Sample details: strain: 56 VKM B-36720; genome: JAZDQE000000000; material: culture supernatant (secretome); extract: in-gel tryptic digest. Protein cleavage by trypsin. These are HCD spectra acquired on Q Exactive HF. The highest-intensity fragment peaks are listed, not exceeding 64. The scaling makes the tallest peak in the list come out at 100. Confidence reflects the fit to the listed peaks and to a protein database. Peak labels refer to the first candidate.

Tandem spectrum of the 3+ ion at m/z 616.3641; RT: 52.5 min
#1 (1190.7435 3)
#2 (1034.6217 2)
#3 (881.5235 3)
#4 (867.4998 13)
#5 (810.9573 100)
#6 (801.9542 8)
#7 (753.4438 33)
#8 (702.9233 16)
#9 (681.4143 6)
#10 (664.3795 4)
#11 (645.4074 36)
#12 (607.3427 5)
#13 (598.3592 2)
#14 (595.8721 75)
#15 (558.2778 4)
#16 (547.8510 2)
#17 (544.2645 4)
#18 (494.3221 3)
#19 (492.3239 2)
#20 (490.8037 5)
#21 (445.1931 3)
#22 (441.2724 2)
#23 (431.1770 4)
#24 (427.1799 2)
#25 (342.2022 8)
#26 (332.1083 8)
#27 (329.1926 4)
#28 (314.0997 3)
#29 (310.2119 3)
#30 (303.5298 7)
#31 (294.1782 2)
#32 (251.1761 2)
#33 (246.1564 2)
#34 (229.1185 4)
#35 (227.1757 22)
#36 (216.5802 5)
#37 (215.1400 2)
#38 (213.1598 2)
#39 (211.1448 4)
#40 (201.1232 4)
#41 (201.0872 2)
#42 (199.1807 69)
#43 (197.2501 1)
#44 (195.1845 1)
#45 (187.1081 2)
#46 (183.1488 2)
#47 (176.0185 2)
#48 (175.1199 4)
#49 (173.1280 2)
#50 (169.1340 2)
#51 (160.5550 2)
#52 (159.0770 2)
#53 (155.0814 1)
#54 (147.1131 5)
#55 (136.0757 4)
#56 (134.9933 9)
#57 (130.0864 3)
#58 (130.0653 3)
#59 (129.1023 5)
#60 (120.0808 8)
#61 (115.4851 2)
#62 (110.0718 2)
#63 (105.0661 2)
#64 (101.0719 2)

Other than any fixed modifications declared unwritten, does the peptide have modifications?
The answer is no.

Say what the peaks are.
{"175.1199": "y1 +R", "329.1926": "y3 +PG", "681.4143": "y6 +PVR", "441.2724": "y8^2 +TV", "490.8037": "y9^2 +V", "1190.7435": "y11 +PL", "595.8721": "y11^2", "645.4074": "y12^2 +V", "702.9233": "y13^2 +D", "753.4438": "y14^2 +T", "810.9573": "y15^2 +D", "867.4998": "y16^2 +I", "227.1757": "b2 +II", "342.2022": "b3 +D", "558.2778": "b5 +TD", "801.9542": "y15-H2O^2", "199.1807": "a2", "155.0814": "internal PG", "173.1280": "internal VT-CO", "183.1488": "internal PL-CO", "201.1232": "internal VT", "211.1448": "internal PL", "213.1598": "internal LV", "229.1185": "internal ID", "310.2119": "internal VPL", "314.0997": "internal DTD-H2O", "332.1083": "internal DTD", "431.1770": "internal DTDV", "445.1931": "internal IDTD"}

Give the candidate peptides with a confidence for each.
IIDTDVPLVTVPVRPGR, secure